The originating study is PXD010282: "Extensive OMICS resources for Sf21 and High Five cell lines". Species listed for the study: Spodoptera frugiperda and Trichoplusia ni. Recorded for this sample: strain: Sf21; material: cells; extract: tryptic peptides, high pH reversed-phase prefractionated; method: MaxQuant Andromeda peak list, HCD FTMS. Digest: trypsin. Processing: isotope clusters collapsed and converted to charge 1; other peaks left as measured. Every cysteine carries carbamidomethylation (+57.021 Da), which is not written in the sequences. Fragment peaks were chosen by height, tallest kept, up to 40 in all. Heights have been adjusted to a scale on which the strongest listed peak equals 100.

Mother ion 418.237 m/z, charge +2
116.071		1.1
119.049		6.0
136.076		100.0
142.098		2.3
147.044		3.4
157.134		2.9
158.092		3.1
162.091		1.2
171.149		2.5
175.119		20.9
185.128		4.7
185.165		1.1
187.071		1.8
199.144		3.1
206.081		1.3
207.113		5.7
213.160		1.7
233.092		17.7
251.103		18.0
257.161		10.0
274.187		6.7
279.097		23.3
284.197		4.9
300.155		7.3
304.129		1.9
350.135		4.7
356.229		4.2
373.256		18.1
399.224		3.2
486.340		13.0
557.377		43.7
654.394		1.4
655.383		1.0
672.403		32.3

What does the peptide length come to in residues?
7 residues.

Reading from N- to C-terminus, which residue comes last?
R (arginine).

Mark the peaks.
y1 (175.12) | y2 (274.19) | y3 (373.26) | y4 (486.34) | y5 (557.38) | y6 (672.40) | b2 (279.10) | b3 (350.14) | y1-NH3 (158.09) | y2-NH3 (257.16) | y3-NH3 (356.23) | y6-H2O (654.39) | y6-NH3 (655.38) | a2 (251.10) | AL-CO internal (157.13) | VV-CO internal (171.15) | AL internal (185.13) | LV-CO internal (185.17) | DA internal (187.07) | VV internal (199.14) | LV internal (213.16) | ALV internal (284.20) | DAL internal (300.16) | DALV internal (399.22) | imm Y (136.08)

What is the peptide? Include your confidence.
1. YDALVVR [very high]

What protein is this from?
SFRICE_004002 (SFRICE_004002, A0A2H1V4G2, Spodoptera frugiperda), residues 45 to 51; it is shared, with other genes numbering 2.

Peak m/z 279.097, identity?
m/z 279.097 corresponds to b2, i.e. the first 2 residues (YD), charge 1+.